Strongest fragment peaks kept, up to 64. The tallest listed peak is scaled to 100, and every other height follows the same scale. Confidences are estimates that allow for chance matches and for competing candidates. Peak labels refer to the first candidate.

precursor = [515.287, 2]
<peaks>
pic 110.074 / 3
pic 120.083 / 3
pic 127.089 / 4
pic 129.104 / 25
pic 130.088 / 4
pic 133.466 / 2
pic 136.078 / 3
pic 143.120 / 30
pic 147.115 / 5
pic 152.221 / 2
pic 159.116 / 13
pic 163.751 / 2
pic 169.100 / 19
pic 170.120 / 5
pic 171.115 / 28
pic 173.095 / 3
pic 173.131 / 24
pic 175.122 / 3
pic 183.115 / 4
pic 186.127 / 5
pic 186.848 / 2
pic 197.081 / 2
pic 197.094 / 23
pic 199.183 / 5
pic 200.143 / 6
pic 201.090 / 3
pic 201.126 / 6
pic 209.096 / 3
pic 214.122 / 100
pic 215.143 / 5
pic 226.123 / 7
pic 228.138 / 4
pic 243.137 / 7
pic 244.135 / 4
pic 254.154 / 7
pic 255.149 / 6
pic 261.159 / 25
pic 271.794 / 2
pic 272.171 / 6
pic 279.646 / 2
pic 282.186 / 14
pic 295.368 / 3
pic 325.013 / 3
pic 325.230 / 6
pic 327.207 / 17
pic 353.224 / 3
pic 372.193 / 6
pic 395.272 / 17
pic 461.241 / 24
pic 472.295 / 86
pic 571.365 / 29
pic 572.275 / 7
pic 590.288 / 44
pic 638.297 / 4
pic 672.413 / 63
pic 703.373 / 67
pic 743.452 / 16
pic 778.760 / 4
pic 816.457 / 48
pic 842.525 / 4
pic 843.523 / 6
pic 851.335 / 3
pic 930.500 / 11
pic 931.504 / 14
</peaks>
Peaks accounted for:
- y1 +K, 147.115
- y2 +N, 261.159
- y4 +AQ[Deamidated], 461.241
- y5 +E, 590.288
- y6 +L, 703.373
- y7 +I, 816.457
- y8 +N, 930.500
- b2 +VN, 214.122
- b3 +I, 327.207
- y1-H2O, 129.104
- y1-NH3, 130.088
- y2-NH3, 244.135
- y3-H2O, 372.193
- y5-H2O, 572.275
- b2-NH3, 197.094
- a2, 186.127
- int. EA-CO, 173.095
- int. NI-CO, 200.143
- int. EA, 201.090
- int. LE-CO, 215.143
- int. NI, 228.138
- int. LE, 243.137
Best hit: VNILEAQ[Deamidated]NK, confident
Molecular formula: C44H76N12O16 | Intensity explained: 49% | Bonds covered: 7 of 8 | Protein: Coiled-coil domain-containing protein 68 (CCDC68, Q9H2F9) | Location: 285-293 | Species: Homo sapiens | Order not fixed by the main ion series: A6-Q7

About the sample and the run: The analysed material came from Homo sapiens. Digestion enzyme: trypsin. Fragmentation method: HCD.